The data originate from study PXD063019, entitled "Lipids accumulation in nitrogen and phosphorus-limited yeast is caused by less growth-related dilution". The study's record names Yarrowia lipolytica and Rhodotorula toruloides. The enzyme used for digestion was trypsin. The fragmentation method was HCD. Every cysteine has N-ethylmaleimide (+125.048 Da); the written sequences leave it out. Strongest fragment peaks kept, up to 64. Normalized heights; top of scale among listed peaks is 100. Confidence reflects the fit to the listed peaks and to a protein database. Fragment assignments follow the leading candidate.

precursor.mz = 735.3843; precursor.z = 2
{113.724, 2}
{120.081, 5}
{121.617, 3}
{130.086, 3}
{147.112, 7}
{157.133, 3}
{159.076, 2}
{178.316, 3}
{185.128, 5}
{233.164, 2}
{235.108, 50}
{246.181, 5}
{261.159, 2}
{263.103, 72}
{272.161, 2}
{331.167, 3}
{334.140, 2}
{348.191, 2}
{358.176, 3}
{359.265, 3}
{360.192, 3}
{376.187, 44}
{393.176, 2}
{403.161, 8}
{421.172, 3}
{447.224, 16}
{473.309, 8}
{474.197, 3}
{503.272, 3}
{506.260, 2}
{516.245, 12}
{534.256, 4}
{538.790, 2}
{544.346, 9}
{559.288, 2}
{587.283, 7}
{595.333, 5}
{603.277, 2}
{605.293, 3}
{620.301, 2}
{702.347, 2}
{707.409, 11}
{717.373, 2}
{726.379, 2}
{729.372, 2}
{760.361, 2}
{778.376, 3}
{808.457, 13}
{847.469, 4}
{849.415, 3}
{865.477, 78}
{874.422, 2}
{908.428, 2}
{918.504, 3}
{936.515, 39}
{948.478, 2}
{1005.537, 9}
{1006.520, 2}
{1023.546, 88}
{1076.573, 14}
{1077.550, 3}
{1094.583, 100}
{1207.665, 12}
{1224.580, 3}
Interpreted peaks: 147.112 -> y1+; 246.181 -> y2+; 359.265 -> y3+; 473.309 -> y4+; 544.346 -> y5+; 707.409 -> y6+; 808.457 -> y7+; 865.477 -> y8+; 936.515 -> y9+; 1023.546 -> y10+; 1094.583 -> y11+; 1207.665 -> y12+; 263.103 -> b2+; 376.187 -> b3+; 447.224 -> b4+; 534.256 -> b5+; 605.293 -> b6+; 1224.580 -> b12+; 130.086 -> y1-NH3+; 847.469 -> y8-H2O+; 918.504 -> y9-H2O+; 1005.537 -> y10-H2O+; 1006.520 -> y10-NH3+; 503.272 -> y10-H2O++; 1076.573 -> y11-H2O+; 1077.550 -> y11-NH3+; 538.790 -> y11-H2O++; 595.333 -> y12-H2O++; 358.176 -> b3-H2O+; 516.245 -> b5-H2O+; 587.283 -> b6-H2O+; 235.108 -> a2+; 348.191 -> a3+; 506.260 -> a5+; 726.379 -> precursor-H2O++; 157.133 -> internal-IA-CO; 159.076 -> internal-AS; 185.128 -> internal-IA; 233.164 -> internal-FI-CO; 261.159 -> internal-FI; 272.161 -> internal-IAS; 393.176 -> internal-AGTY; 120.081 -> F immonium
Best candidate: DFIASAGTYANLVK (99%)
Share of listed intensity explained: 92% | Bond coverage: 12 of 13 | Neutral mass: 1468.754 Da | Residues whose order the peaks leave open: D1-F2